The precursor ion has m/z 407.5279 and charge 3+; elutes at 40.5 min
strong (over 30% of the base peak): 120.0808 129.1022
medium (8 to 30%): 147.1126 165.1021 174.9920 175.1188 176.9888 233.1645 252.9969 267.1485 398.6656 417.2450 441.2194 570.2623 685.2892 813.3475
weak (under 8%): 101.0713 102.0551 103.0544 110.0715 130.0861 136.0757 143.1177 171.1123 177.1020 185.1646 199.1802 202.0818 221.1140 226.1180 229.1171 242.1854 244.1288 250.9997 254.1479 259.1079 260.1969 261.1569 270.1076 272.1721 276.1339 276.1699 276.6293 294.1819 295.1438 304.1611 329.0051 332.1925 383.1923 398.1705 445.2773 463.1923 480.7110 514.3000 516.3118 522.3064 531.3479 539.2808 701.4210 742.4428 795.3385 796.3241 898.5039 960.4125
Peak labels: 120.0808 = imm F | 685.2892 = y5 | 233.1645 = a2 | 813.3475 = y6 | 175.1188 = y1 | 267.1485 = int FF-CO | 398.6656 = y6-NH3++ | 570.2623 = y4 | 441.2194 = y3 | 796.3241 = y6-NH3 | 261.1569 = b2 | 110.0715 = imm H | 101.0713 = imm Q | 398.1705 = y6-H2O++ | 304.1611 = y2 | 480.7110 = y7++ | 276.1339 = int FQ | 960.4125 = y7 | 795.3385 = y6-H2O | 276.6293 = y4-H2O++ | 221.1140 = y3++ | 102.0551 = imm E | 295.1438 = int FF
Match: IFFQDEHER [almost certain, 99%]
Modifications: none | Formula: C55H77N15O17 | Calculated monoisotopic mass: 1219.5622 Da | Precursor error: -0.3 ppm | Intensity explained: 53% | Cleavages seen: 7 of 8 | From protein: RE33408p (egl, Q7YU43) | Location: 978-986 | Organism: Drosophila melanogaster | Measured neutral mass: 1219.562 Da | Stretches of unproven order: I1-F2

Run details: Derived from Drosophila melanogaster. Digested with trypsin. Instrument: Q Exactive; fragmentation: HCD.